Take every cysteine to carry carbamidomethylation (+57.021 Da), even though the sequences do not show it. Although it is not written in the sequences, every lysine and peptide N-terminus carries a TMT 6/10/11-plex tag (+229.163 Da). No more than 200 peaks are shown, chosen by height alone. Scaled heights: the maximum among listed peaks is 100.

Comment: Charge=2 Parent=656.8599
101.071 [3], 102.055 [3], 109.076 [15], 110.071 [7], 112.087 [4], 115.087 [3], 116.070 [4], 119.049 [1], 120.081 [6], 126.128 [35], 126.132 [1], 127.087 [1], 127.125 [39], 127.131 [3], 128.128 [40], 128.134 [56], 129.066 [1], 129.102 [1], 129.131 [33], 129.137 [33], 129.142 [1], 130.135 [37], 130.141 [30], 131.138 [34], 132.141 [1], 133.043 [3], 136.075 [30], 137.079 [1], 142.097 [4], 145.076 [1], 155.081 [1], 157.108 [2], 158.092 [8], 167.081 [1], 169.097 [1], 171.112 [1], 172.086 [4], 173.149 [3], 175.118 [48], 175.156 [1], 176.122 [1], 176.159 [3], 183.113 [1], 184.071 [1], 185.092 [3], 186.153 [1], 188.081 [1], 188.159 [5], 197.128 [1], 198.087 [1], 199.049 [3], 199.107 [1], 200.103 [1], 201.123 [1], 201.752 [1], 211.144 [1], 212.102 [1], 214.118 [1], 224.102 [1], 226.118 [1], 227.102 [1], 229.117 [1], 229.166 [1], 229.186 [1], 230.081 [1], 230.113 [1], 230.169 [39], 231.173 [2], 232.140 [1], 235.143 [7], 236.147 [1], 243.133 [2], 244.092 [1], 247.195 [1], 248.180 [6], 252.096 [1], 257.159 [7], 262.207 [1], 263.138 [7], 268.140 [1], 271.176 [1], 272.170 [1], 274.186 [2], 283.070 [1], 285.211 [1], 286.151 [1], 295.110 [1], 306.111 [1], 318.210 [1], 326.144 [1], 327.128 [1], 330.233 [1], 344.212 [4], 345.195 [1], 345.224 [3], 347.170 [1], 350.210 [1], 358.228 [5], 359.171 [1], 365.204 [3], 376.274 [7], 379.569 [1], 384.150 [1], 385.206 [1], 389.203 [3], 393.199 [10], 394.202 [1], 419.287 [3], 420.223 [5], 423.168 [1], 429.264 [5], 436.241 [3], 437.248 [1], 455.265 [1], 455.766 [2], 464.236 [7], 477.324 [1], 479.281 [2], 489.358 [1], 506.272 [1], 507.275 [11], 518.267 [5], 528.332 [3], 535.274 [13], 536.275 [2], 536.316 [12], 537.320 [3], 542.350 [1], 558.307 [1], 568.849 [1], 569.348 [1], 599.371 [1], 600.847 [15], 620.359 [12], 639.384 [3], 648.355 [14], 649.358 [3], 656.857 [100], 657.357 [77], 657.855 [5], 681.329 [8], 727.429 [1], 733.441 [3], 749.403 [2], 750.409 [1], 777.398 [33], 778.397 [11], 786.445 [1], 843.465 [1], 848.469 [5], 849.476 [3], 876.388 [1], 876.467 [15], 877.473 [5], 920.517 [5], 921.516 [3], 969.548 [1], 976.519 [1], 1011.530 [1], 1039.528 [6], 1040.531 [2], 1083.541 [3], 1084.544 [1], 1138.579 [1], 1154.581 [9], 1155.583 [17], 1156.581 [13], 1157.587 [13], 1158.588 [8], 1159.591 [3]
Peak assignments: 175.118 is y1+; 274.186 is y2+; 536.316 is y4+; 920.517 is y8+; 393.199 is b1+; 464.236 is b2+; 535.274 is b3+; 648.355 is b4+; 777.398 is b5+; 876.467 is b6+; 1039.528 is b7+; 157.108 is y1-H2O+; 158.092 is y1-NH3+; 257.159 is y2-NH3+; 420.223 is y3-NH3+; 365.204 is a1+; 436.241 is a2+; 507.275 is a3+; 620.359 is a4+; 749.403 is a5+; 848.469 is a6+; 1011.530 is a7+; 656.857 is p++; 201.123 is int(EV-CO); 229.117 is int(EV); 235.143 is int(VY-CO); 243.133 is int(LE); 263.138 is int(VY); 385.206 is int(AALE); 102.055 is Imm-E; 112.087 is Imm-R-NH3; 136.075 is Imm-Y; 230.169 is intact tag; 126.128 is reporter; 126.132 is reporter; 127.125 is reporter; 127.131 is reporter; 128.128 is reporter; 128.134 is reporter; 129.131 is reporter; 129.137 is reporter; 129.142 is reporter; 130.135 is reporter; 130.141 is reporter; 131.138 is reporter; 132.141 is reporter M+1; 137.079 is Imm-Y M+1; 176.122 is y1+ M+1; 231.173 is intact tag M+1; 236.147 is int(VY-CO) M+1; 394.202 is b1+ M+1; 437.248 is a2+ M+1; 536.275 is b3+ M+1; 537.320 is y4+ M+1; 649.358 is b4+ M+1; 657.357 is p++ M+1; 657.855 is p++ M+2; 750.409 is a5+ M+1; 778.397 is b5+ M+1; 849.476 is a6+ M+1; 877.473 is b6+ M+1; 921.516 is y8+ M+1; 1040.531 is b7+ M+1
Best hit: M[Dioxidation]AALEVYVR
Certainty: strong, 90%
Alternative assignments: none found
Mods: dioxidation on M1; Elemental formula: C55[13C]4H98N13[15N]O17S; Monoisotopic mass: 1311.7060 Da; Precursor mass error: -0.5 ppm; Intensity explained: 77%; Bond coverage: 8 of 8; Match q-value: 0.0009; Protein: Acetyl-CoA carboxylase 1 (Acaca, Q5SWU9); Residues: 1146-1154; Species: Mus musculus; Neutral mass: 1311.705 Da; Order taken from the database: none

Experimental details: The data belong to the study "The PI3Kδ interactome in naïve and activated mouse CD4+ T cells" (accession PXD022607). The sample analysed here came from Mus musculus. Recorded for this sample: material: CD4+ T cell blasts; extract: streptavidin affinity purification; mixed: p110δ-AviTag vs control pull-down, unstimulated vs TCR-stimulated. Enzyme used for proteolysis: trypsin. Note that the data were acquired on Q Exactive Plus with HCD fragmentation.